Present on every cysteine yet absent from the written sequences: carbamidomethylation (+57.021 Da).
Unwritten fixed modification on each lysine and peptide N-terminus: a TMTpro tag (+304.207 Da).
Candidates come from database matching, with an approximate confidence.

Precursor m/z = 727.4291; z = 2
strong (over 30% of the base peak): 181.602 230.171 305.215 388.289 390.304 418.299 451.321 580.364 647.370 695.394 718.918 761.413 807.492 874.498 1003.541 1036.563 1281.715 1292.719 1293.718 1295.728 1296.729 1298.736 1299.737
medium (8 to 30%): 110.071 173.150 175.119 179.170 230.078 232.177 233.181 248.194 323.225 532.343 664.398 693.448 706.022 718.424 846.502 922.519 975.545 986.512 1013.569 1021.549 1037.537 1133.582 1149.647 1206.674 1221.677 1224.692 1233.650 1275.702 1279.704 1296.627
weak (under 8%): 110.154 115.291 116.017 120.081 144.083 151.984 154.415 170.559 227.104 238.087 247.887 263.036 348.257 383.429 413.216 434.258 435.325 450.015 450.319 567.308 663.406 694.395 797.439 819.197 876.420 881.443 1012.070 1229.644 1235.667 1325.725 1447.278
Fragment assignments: 451.321 y1 +K, 580.364 y2 +E, 693.448 y3 +L, 807.492 y4 +N, 922.519 y5 +D, 1036.563 y6 +N, 418.299 b1 +L, 532.343 b2 +N, 647.370 b3 +D, 761.413 b4 +N, 874.498 b5 +L, 1003.541 b6 +E, 986.512 b6-NH3, 390.304 a1, 846.502 a5, 975.545 a6, 718.424 p-H2O^2, 718.918 p-NH3^2, 305.215 cleaved tag
Leading candidate: LNDNLEK
Posterior probability: 0.99
Could also be: n/a
Molecular formula: C51[13C]14H110N12[15N]4O20 | Calculated mass: 1452.8433 Da | Precursor error: +0.2 ppm | Explained intensity: 42% | Cleavages seen: 6 of 6 | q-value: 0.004 | Protein's organism: Mus musculus | Neutral mass: 1452.844 Da | Peptide ends: one end was not made by the enzyme | Residues whose order the peaks leave open: none

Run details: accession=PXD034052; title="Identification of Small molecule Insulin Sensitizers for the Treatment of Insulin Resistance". The sample originates from Mus musculus. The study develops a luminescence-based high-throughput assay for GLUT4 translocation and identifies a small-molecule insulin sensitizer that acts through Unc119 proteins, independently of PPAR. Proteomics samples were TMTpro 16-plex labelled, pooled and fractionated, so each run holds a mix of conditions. Recorded for this sample: multiplex: pooled TMTpro-16plex channels of mixed experimental conditions. Enzyme used for proteolysis: trypsin. Spectra were acquired by HCD fragmentation; the instrument was Orbitrap Eclipse.